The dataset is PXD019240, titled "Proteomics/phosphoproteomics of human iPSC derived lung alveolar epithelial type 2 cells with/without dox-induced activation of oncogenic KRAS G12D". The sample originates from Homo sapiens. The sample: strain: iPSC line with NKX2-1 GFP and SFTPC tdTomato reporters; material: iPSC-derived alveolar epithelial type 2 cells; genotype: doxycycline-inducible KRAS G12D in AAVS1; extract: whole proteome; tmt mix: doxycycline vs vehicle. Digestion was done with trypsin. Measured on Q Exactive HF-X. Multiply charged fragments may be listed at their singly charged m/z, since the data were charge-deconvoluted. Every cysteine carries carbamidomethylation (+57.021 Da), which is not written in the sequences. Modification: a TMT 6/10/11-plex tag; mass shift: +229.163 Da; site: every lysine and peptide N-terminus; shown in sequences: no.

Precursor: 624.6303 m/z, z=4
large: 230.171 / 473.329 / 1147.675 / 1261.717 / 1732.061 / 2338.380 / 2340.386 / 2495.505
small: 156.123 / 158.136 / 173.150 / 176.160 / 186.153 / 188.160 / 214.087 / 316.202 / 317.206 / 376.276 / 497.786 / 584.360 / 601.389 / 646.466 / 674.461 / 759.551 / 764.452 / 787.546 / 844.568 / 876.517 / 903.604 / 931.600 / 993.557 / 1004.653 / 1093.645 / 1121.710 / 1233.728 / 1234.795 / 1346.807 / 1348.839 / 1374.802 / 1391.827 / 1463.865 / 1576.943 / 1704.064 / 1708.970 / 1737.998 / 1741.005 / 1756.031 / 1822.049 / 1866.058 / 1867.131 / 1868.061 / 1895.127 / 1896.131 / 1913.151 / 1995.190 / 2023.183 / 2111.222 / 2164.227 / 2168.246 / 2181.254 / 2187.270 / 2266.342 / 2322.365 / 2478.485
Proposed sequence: SKIGSTDNIKYQPK
Conf.: 0.99
Lower-ranked matches: n/a
Precursor mass error: -0.4 ppm | Intensity explained: 66% | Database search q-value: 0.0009 | From protein: Microtubule-associated protein 2 (MAP2, P11137) | Position in protein: 1675-1688 | Species: Homo sapiens | Order not fixed by the main ion series: none
Peaks accounted for: {"376.28": "y1", "473.33": "y2", "601.39": "y3", "764.45": "y4", "1121.71": "y5", "1234.80": "y6", "1348.84": "y7", "1463.87": "y8", "1708.97": "y11", "1822.05": "y12", "317.21": "b1", "674.46": "b2", "787.55": "b3", "844.57": "b4", "931.60": "b5", "1147.68": "b7", "1261.72": "b8", "1374.80": "b9", "1732.06": "b10", "1895.13": "b11", "2023.18": "b12", "584.36": "y3-17", "646.47": "a2", "759.55": "a3", "903.60": "a5", "1233.73": "a8", "1346.81": "a9", "1704.06": "a10", "1867.13": "a11", "1995.19": "a12", "2495.51": "p", "230.17": "tag ion"}